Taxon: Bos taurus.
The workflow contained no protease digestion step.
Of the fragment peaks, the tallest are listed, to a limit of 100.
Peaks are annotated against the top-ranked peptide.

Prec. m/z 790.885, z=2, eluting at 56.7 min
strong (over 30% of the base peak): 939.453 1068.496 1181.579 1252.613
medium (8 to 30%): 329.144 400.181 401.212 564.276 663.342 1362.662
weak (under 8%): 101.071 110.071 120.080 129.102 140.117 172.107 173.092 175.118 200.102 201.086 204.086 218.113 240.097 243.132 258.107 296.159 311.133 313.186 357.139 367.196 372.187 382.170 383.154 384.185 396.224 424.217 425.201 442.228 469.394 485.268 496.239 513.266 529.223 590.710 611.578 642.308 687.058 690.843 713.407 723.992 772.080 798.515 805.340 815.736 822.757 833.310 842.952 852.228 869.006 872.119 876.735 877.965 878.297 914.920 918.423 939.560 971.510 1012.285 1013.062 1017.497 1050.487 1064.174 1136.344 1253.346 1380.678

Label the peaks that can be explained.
[(175.118, "y1 +R"), (401.212, "y3 +PE"), (564.276, "y4 +Y"), (663.342, "y5 +V"), (939.453, "y7 +FE"), (1068.496, "y8 +E"), (1181.579, "y9 +I"), (1252.613, "y10 +A"), (1380.678, "y11 +Q"), (690.843, "y11++"), (201.086, "b2 +AE"), (329.144, "b3 +Q"), (400.181, "b4 +A"), (513.266, "b5 +I"), (642.308, "b6 +E"), (918.423, "b8 +FE"), (384.185, "y3-NH3"), (1050.487, "y8-H2O"), (1362.662, "y11-H2O"), (311.133, "b3-H2O"), (382.170, "b4-H2O"), (383.154, "b4-NH3"), (496.239, "b5-NH3"), (173.092, "a2"), (372.187, "a4"), (485.268, "a5"), (172.107, "QA-CO internal"), (200.102, "QA internal"), (240.097, "EQ-H2O internal"), (243.132, "IE internal"), (258.107, "EQ internal"), (313.186, "QAI internal"), (442.228, "EQAI internal"), (101.071, "Imm-Q"), (120.080, "Imm-F")]

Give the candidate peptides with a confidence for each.
#1 AEQAIEFEVYPER: 99%

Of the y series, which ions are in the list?
y1, y3, y4, y5, y7, y8, y9, y10 and y11.